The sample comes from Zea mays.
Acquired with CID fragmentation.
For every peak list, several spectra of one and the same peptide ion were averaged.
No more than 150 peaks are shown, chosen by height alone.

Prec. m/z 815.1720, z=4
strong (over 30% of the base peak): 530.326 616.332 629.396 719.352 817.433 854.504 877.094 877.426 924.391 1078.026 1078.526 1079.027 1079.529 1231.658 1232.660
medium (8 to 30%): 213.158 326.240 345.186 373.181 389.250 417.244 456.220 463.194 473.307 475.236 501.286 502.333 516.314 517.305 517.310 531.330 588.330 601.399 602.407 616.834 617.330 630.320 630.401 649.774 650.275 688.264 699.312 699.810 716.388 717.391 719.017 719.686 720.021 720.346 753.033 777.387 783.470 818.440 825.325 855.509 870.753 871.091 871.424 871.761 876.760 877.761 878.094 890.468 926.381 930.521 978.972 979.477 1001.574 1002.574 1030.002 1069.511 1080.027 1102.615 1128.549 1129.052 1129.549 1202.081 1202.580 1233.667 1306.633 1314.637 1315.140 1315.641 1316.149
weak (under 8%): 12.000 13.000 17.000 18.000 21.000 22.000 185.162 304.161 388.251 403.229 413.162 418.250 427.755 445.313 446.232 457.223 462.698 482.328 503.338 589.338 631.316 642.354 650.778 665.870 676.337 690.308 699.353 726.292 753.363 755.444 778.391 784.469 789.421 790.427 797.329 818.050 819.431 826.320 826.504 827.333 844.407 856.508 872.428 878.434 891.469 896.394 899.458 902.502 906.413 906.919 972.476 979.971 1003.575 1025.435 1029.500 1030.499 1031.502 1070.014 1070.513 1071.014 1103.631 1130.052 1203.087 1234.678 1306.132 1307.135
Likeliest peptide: VILFGVPGAFTPTC(cam)SN(deam)QHVPGFITQAEQLK, 65% / VILFGVPGAFTPTC(cam)SNQ(deam)HVPGFITQAEQLK, 30%
Too few site-determining ions to place the modification firmly.
Assignments, taking the likeliest candidate:
629.396: b6
877.094: y24(3+)
877.426: y24(3+)+i
1231.658: y11
817.433: y7
854.504: b9
1232.660: y11+i
530.326: b5
616.332: y11(2+)
877.761: y24(3+)+2i
616.834: y11(2+)+i
588.330: y5
601.399: a6
716.388: y6
417.244: int(LFGV)
630.401: b6+i
855.509: b9+i
818.440: y7+i
213.158: b2
1001.574: b10
326.240: b3
1233.667: y11+2i
717.391: y6+i
783.470: b8
531.330: b5+i
753.033: y20(3+)
930.521: y8
373.181: int(PGAF)
1069.511: y19-H2O(2+)
473.307: b4
878.094: y24(3+)+3i
1002.574: b10+i
1102.615: b11
1306.633: y24-H2O(2+)+i
602.407: a6+i
617.330: y11(2+)+2i
502.333: a5
784.469: b8+i
856.508: b9+2i
753.363: y20(3+)+i
589.338: y5+i
1103.631: b11+i
418.250: int(LFGV)+i
1071.014: y19-H2O(2+)+3i
1003.575: b10+2i
819.431: y7+2i
185.162: a2
445.313: a4
1306.132: y24-H2O(2+)
304.161: int(FGV)
789.421: y14-H2O(2+)
1070.014: y19-H2O(2+)+i
503.338: a5+i
1307.135: y24-H2O(2+)+2i
388.251: y3
699.353: y6-NH3
899.458: y16(2+)
1070.513: y19-H2O(2+)+2i
1234.678: y11+3i
665.870: y12(2+)
826.504: a9